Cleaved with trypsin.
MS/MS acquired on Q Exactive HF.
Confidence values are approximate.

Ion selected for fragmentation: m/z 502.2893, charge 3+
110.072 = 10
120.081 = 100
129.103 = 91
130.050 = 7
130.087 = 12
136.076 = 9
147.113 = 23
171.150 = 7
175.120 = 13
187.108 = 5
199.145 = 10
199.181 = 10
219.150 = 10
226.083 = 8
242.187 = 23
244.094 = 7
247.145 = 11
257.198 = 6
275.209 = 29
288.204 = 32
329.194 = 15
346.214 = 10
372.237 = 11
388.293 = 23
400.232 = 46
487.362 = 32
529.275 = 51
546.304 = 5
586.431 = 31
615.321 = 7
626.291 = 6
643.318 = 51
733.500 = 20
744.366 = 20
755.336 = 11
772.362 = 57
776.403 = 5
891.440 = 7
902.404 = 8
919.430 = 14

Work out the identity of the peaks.
147.113 y1 | 275.209 y2 | 388.293 y3 | 487.362 y4 | 586.431 y5 | 733.500 y6 | 329.194 b3 | 400.232 b4 | 529.275 b5 | 643.318 b6 | 772.362 b7 | 919.430 b8 | 129.103 y1-H2O | 130.087 y1-NH3 | 257.198 y2-H2O | 626.291 b6-NH3 | 755.336 b7-NH3 | 902.404 b8-NH3 | 372.237 a4 | 615.321 a6 | 744.366 a7 | 891.440 a8 | 171.150 VV-CO internal | 199.145 VV internal | 219.150 FV-CO internal | 226.083 EN-H2O internal | 242.187 LK internal | 244.094 EN internal | 247.145 FV internal | 346.214 FVV internal | 120.081 immonium F

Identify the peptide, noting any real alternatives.
1) RTAAENEFVVLKK	0.99

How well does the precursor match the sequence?
Calculated m/z 502.2876 implies an error of +3.4 ppm.

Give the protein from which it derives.
Keratin, type II cytoskeletal 7 (KRT7, P08729), residues 187 to 199 (not unique: other genes encoding it, 1).

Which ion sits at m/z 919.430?
The peak at m/z 919.430 is assigned to b8, which represents the first 8 residues (RTAAENEF), charge 1+.

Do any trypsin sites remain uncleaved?
Missed cleavages: 2; C-terminal to R1 and K12.